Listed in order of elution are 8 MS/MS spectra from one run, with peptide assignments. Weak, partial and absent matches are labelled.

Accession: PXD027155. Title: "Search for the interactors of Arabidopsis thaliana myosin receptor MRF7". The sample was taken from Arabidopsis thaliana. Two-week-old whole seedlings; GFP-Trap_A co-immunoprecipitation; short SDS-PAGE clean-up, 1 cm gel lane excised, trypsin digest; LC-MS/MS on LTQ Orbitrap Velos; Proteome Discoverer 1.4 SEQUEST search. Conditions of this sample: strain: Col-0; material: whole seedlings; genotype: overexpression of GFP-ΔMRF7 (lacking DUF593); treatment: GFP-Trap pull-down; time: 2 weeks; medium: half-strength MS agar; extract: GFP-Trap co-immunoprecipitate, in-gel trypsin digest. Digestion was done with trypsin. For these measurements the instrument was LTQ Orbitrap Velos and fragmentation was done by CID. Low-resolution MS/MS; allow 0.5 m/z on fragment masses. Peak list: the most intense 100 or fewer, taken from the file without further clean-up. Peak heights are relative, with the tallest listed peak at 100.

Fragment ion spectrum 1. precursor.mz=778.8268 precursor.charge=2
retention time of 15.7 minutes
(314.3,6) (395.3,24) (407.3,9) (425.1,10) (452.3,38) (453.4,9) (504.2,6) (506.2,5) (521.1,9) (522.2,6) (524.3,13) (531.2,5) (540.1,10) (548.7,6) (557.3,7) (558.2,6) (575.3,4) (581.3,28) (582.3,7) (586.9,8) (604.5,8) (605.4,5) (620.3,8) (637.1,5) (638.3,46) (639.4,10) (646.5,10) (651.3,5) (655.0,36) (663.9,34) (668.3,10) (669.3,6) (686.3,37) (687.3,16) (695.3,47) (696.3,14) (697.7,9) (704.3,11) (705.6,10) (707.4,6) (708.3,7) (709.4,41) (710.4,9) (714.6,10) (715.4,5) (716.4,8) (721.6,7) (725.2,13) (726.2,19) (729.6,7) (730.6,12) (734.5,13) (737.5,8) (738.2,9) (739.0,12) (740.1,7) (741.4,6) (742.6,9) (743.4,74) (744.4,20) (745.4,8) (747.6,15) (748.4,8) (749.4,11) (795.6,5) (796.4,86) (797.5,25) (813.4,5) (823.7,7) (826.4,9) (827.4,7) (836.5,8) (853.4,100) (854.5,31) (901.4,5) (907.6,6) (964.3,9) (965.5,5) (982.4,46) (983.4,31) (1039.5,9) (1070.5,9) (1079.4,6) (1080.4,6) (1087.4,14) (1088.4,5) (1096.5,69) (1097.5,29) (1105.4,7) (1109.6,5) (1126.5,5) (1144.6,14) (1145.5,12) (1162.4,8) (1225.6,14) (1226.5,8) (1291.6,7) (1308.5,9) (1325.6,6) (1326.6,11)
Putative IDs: no peptide assigned

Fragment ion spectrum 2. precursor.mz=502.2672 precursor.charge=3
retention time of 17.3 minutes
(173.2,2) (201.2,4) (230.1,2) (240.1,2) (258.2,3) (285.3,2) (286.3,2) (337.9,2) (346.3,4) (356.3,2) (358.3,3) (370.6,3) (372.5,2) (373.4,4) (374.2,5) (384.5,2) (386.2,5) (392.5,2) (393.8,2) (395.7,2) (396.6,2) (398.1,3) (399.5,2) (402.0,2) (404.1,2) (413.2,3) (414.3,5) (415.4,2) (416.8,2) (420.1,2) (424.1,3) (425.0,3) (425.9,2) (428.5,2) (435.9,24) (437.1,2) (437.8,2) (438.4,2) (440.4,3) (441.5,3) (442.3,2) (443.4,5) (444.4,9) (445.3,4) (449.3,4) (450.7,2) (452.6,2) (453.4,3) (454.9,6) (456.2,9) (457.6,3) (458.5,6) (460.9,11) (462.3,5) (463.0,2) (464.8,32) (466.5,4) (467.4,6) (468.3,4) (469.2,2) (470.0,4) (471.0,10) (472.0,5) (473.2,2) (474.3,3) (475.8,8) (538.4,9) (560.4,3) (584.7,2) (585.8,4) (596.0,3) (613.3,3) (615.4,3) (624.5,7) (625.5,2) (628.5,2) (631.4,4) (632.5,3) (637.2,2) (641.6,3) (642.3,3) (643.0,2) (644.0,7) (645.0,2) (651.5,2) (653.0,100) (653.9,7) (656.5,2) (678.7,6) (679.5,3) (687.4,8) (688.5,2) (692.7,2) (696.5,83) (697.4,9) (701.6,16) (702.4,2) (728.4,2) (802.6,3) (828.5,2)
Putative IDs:
1. LSGGDHIH[Carbamidomethyl]AGTVVGK, probability 0.55
2. LSGGDH[Carbamidomethyl]IHAGTVVGK, probability 0.15
3. something else, probability 0.30
Interpreted peaks, assuming the first: y13^2 (653.0), y14^2 (696.5), y14^3 (464.8), y13^3 (435.9), y9-H2O^2 (460.9), y10^2 (538.4), y14-H2O^2 (687.4), y7 (631.4), b2 (201.2), b3 (258.2), y6 (560.4)

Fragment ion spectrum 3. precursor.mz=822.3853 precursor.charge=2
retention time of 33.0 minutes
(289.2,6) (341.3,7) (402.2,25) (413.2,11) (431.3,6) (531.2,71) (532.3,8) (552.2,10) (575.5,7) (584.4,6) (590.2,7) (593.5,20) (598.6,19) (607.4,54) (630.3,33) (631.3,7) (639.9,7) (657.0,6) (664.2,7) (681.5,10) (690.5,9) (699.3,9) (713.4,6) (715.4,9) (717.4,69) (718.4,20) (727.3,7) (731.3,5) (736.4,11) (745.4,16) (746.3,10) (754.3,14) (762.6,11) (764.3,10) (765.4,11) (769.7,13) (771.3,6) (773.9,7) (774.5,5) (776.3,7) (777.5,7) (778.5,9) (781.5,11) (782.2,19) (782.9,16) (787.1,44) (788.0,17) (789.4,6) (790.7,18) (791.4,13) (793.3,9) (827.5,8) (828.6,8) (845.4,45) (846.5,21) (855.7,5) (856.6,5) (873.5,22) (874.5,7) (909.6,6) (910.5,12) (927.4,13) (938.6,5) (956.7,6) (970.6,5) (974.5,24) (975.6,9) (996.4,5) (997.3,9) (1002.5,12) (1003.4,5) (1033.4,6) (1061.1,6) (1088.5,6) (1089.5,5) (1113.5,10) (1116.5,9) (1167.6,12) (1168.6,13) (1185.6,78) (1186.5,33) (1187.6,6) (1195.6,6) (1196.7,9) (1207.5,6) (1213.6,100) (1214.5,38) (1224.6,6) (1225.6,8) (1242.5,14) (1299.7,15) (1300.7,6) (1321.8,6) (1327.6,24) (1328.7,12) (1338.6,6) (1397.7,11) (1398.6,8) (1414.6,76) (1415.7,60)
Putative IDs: none found

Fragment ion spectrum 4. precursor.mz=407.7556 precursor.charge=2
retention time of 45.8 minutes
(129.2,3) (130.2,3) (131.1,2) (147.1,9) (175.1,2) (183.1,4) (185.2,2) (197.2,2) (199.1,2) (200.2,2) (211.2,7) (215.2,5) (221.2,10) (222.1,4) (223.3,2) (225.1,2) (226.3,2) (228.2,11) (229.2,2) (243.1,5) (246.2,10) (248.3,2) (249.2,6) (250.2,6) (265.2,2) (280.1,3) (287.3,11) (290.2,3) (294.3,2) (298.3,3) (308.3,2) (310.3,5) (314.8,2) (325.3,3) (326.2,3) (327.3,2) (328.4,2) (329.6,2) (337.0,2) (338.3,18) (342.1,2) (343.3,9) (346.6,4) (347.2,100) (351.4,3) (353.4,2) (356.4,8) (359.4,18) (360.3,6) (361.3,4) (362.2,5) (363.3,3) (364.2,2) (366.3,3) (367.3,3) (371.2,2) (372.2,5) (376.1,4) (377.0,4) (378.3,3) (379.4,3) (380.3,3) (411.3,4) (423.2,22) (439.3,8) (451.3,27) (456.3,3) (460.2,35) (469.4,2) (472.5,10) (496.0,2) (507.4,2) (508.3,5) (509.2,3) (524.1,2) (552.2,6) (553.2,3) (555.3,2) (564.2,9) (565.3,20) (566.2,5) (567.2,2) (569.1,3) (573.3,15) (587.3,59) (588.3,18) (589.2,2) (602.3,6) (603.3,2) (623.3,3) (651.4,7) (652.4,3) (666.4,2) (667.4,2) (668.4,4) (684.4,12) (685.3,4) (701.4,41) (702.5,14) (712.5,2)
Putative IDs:
1. LNDLLVK, probability 0.90
Mass error: +0.8 ppm
Interpreted peaks: y5 (587.3), y6 (701.4), y5 13C (588.3), y3 (359.4), y6 13C (702.5), y6-NH3 (684.4), b2 (228.2), y4 (472.5), y2 (246.2), y1 (147.1), b3 (343.3), b4-NH3 (439.3), b6-NH3 (651.4), b2-NH3 (211.2), y3 13C (360.3), b6 (668.4), y6-NH3 13C (685.3), b3-NH3 (326.2), b6-NH3 13C (652.4), b4 (456.3)

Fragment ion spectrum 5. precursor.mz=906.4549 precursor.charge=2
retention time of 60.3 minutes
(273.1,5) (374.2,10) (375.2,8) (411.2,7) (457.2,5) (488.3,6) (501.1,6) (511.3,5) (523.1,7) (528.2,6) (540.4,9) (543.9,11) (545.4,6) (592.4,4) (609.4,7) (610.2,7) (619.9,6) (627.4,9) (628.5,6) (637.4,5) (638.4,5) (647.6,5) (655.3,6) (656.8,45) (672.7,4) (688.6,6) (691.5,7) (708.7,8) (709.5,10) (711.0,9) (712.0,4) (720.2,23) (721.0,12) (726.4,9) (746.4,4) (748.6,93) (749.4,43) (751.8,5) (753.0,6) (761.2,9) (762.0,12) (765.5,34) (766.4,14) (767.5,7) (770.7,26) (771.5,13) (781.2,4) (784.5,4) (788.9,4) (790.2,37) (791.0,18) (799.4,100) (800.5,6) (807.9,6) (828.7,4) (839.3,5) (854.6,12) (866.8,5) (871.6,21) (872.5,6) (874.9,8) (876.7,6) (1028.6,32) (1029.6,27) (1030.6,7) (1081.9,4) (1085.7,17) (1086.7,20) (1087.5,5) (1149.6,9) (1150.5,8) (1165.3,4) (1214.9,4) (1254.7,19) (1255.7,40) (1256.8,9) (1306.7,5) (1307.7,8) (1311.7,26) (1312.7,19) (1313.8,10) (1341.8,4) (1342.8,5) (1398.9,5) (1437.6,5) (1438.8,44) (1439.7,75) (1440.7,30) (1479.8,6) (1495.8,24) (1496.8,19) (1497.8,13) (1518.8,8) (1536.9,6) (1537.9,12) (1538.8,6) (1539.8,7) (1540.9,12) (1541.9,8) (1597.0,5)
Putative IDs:
1. [Carbamidomethyl]-SQTPSPEPNETVLVEK, probability 0.55
2. something else, probability 0.45
Interpreted peaks: y13 (1438.8), y9 (1028.6), y14^2 (770.7), y13^2 (720.2), y11 (1254.7), b3 (374.2), b5-H2O (540.4), a6 (627.4), y13-H2O^2 (711.0), b12-NH3 (1307.7), b14-H2O (1518.8), y14 (1539.8), y6 (688.6), y4 (488.3), b14 (1536.9), b6 (655.3), b2 (273.1), b6-H2O (637.4), b13 (1437.6), b12-H2O (1306.7), b7 (784.5), y12 (1341.8)

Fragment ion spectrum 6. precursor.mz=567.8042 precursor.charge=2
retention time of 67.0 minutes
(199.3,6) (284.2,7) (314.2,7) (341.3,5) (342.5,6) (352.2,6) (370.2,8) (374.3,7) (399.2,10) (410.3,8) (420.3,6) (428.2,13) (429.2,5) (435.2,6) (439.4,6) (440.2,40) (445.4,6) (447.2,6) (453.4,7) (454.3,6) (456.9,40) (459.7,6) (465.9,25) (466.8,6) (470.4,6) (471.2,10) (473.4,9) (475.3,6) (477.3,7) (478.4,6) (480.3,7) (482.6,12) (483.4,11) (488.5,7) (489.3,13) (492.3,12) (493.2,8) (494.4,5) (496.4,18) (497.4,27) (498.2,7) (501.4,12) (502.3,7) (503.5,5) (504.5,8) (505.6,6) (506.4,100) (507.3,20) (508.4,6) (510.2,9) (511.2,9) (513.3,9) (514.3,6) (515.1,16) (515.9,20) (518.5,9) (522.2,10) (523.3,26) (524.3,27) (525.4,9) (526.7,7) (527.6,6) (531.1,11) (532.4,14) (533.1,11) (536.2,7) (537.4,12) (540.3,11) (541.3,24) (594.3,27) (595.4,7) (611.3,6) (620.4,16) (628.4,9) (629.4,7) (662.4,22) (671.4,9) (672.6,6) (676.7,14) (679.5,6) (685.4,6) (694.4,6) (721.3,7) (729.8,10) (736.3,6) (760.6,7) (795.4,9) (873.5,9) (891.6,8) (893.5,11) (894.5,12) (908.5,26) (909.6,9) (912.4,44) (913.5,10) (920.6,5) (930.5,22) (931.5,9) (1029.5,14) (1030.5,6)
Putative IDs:
1. LISNLSTNSVS, probability 0.99
Mass error: +0.9 ppm | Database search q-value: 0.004
Interpreted peaks: b9-H2O (912.4), b5-NH3 (524.3), y6 (594.3), y9 (908.5), b5-H2O (523.3), b5 (541.3), b9 (930.5), y5 (507.3), b10 (1029.5), b4 (428.2), y5-H2O (489.3), b9-H2O 13C (913.5), y9 13C (909.6), b5-NH3 13C (525.4), b9 13C (931.5), b6 (628.4), b4-H2O (410.3), y6 13C (595.4), b3 (314.2), b6-NH3 (611.3), a2 (199.3), y5 13C (508.4), b10 13C (1030.5)

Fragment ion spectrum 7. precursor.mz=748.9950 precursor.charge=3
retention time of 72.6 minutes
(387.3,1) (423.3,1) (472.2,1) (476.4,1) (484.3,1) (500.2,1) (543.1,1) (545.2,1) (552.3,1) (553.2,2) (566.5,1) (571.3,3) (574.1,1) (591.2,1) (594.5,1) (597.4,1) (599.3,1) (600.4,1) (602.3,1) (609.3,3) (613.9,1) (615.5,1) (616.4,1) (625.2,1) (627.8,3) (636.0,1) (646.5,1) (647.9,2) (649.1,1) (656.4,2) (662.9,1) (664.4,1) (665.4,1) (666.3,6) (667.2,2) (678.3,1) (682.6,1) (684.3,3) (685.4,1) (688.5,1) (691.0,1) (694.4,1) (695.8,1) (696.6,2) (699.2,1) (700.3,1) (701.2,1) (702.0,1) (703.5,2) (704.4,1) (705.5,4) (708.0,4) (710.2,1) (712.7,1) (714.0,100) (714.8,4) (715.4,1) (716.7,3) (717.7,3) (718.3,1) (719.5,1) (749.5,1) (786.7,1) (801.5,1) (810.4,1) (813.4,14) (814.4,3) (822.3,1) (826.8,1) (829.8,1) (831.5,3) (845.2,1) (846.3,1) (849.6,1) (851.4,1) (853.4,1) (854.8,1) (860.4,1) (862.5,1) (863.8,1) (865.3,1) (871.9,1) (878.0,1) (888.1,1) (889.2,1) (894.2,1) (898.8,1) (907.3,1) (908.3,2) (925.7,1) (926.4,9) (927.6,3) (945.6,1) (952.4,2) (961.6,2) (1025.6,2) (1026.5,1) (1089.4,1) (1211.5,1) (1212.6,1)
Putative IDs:
1. M[Oxidation]REEEMESSSEGETNKISR, probability 0.25
2. something else, probability 0.75
Interpreted peaks: y12^2 (647.9), y13-H2O^2 (703.5)

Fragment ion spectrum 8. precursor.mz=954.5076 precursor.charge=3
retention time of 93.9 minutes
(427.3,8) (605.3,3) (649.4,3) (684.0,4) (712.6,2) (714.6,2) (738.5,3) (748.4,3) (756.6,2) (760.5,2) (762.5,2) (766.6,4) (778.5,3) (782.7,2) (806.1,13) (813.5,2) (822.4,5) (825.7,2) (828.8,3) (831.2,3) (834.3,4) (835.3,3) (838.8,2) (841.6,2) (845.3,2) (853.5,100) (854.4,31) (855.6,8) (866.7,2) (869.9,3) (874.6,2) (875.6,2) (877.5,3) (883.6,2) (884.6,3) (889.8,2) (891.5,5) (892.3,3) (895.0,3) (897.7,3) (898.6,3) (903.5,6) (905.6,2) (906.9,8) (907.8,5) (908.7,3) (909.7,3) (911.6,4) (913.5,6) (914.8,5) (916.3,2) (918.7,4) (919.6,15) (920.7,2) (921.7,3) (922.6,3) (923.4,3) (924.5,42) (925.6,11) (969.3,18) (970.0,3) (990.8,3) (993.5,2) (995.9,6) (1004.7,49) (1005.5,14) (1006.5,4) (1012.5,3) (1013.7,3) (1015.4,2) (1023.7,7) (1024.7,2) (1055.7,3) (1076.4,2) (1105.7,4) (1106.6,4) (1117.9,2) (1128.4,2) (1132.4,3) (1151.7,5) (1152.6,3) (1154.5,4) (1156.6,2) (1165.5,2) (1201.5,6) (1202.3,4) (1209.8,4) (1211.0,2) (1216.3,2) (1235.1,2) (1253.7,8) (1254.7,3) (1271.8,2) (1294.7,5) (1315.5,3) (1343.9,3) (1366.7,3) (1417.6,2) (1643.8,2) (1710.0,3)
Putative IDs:
1. AAVAYEPNKPLVIEDVQ[Deamidated]VAPPQAGEVR, probability 0.55
2. AAVAYEPNKPLVIEDVQVAPPQAGEVR at M+1, probability 0.35
Interpreted peaks, assuming the first: y8 (853.5), b19^2 (1004.7), y9 (924.5), b18^2 (969.3), b17^2 (919.6), b15^2 (806.1), y9 13C (925.6), b12 (1253.7), b11 (1154.5), b12 13C (1254.7), b6 (605.3), b16 (1710.0)